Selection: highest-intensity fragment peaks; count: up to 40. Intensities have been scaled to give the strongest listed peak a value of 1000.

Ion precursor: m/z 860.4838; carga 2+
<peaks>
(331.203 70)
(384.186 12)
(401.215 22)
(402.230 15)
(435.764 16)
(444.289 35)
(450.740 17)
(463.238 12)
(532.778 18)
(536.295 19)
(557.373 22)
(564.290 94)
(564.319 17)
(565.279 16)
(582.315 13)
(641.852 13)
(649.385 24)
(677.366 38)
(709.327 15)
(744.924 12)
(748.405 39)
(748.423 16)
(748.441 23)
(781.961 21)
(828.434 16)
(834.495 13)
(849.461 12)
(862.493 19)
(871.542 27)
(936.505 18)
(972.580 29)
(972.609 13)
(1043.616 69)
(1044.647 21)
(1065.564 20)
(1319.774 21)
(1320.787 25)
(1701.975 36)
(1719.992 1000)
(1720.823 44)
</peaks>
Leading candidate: (+57.02)-TGGKYLATSQVLLSPK
Conf.: 35%
Close rivals: TGGK(+57.02)YLATSQVLLSPK 30%
Too few site-determining ions to place the modification firmly.
Explained peaks (first sequence): y3 = 331.203 | b4-NH3 = 384.186 | b4 = 401.215 | y4 = 444.289 | b10^2+ = 532.778 | y5 = 557.373 | b5 = 564.290 | b11^2+ = 582.315 | b6 = 677.366 | b7 = 748.405 | b8 = 849.461 | y8 = 871.542 | b9 = 936.505 | y9 = 972.580 | y10 = 1043.616 | y12 = 1319.774 | y12 isotope = 1320.787 | precursor = 1719.992

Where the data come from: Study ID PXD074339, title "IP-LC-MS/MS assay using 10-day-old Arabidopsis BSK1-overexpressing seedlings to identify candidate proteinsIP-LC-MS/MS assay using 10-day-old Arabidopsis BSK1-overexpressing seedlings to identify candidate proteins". Source organism: Arabidopsis thaliana. The digesting enzyme was trypsin. Which instrument and fragmentation? timsTOF Pro and CID.